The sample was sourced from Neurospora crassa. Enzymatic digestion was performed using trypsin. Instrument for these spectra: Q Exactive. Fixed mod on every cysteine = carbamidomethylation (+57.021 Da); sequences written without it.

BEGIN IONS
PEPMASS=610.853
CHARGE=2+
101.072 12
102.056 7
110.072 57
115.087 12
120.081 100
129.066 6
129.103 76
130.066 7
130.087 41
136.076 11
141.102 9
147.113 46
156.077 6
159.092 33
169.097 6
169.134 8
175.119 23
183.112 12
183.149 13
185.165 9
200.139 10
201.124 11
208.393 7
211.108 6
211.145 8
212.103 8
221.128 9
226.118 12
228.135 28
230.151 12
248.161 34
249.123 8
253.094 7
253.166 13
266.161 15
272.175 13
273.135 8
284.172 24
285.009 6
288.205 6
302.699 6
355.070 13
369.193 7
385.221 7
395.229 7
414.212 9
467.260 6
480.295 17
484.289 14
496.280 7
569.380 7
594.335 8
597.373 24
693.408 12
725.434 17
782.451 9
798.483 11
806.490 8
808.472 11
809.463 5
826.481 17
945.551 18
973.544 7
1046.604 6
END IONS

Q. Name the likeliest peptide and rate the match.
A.
1. LRDVIQTFTK [99%]

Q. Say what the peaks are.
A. 101.072 (Q immonium), 120.081 (F immonium), 129.103 (y1-H2O), 130.087 (y1-NH3), 147.113 (y1), 230.151 (y2-H2O), 248.161 (y2), 253.166 (b2-NH3), 385.221 (b3), 395.229 (y3), 467.260 (b4-NH3), 484.289 (b4), 496.280 (y4), 569.380 (a5), 597.373 (b5), 725.434 (b6), 798.483 (a7), 808.472 (b7-H2O), 826.481 (b7), 945.551 (a8), 973.544 (b8)

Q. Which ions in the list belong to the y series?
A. y1, y2, y3 and y4.

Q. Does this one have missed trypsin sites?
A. n = 1; after R2.

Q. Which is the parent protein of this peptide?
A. ATP synthase subunit alpha, mitochondrial (atp-1, P37211), residues 538 to 547.